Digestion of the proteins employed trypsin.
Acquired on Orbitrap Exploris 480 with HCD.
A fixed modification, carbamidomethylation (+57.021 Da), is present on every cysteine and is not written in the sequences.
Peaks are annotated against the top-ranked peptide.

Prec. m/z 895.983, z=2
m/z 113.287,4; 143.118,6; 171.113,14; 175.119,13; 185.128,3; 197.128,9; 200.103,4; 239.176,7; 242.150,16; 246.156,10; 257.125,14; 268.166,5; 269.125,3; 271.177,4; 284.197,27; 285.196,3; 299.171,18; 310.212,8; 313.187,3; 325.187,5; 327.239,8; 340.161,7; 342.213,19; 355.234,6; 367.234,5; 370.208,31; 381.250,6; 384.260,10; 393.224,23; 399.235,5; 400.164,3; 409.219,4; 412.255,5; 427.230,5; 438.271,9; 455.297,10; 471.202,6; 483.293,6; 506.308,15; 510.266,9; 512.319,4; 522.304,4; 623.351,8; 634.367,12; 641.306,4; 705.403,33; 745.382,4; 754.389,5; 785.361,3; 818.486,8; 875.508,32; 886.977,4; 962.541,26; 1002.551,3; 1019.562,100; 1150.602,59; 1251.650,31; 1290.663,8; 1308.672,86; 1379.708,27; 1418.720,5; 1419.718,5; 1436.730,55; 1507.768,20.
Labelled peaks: 1019.562 = y10, 1308.672 = y13, 1150.602 = y11, 1436.730 = y15, 705.403 = y6, 875.508 = y8, 1251.650 = y12, 370.208 = internal GIAQ, 1379.708 = y14, 284.197 = b3, 962.541 = y9, 393.224 = y3, 1507.768 = y16, 299.171 = internal GIAG, 242.150 = internal QI, 506.308 = y4, 257.125 = internal AGAG, 171.113 = b2, 175.119 = y1, 634.367 = y5, 246.156 = y2, 384.260 = a5, 455.297 = a6, 327.239 = a4, 623.351 = b8-H2O, 818.486 = y7, 1290.663 = y13-H2O, 143.118 = a2, 355.234 = b4, 483.293 = b6, 1419.718 = y15-H2O iso1, 1418.720 = y15-H2O, 754.389 = y16++, 412.255 = b5, 200.103 = internal AQ, 886.977 = p-H2O++, 522.304 = b7-H2O, 745.382 = y16-H2O++, 185.128 = internal IA, 313.187 = internal IAQ
Putative peptide: IGIAGAGTMGSGIAQIFAR
Chance of being right: 0.99
Alternatives: nothing close
PTMs: none | Share of listed intensity explained: 85% | Bond coverage: 17 of 18 | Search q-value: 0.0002 | Observed mass: 1789.951 Da